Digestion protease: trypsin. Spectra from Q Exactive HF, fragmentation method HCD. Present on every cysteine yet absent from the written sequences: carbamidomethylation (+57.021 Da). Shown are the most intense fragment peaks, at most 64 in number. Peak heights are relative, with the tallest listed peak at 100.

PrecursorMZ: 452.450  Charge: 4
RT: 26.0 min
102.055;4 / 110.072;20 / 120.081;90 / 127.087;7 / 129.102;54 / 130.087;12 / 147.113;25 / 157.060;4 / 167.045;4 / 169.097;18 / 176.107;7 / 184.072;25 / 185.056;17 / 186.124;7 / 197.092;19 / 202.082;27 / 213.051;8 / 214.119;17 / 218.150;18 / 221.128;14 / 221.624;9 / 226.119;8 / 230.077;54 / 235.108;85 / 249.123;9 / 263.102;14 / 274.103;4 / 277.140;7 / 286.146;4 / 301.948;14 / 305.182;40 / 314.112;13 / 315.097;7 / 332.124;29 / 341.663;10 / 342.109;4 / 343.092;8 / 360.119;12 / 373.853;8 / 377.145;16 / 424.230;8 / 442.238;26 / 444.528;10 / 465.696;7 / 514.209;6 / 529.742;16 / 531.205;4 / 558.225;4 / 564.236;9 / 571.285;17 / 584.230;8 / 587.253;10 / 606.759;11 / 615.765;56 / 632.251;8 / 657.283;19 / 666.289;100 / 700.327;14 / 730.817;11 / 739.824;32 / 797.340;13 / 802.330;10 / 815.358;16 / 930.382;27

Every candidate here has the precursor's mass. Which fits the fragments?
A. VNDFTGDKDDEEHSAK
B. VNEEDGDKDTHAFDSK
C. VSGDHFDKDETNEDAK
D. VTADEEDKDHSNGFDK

A fits best.

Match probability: 99%
Fragment annotation:
102.055 E immonium
110.072 H immonium
120.081 F immonium
129.102 y1-H2O+
130.087 y1-NH3+
147.113 y1+
186.124 a2+
197.092 b2-NH3+
202.082 ND-CO internal
214.119 b2+
218.150 y2+
221.128 FT-CO internal
221.624 y4++
230.077 ND internal
235.108 DF-CO internal
249.123 FT internal
263.102 DF internal
274.103 TGD internal
277.140 y5-H2O++
286.146 y5++
305.182 y3+
341.663 y6-H2O++
377.145 NDF internal
424.230 y4-H2O+
442.238 y4+
444.528 y12+++
465.696 y8++
529.742 y9++
571.285 y5+
587.253 y10++
606.759 y11-H2O++
615.765 y11++
657.283 y12-H2O++
666.289 y12++
700.327 y6+
730.817 y13-H2O++
739.824 y13++
797.340 y14++
815.358 y7+
930.382 y8+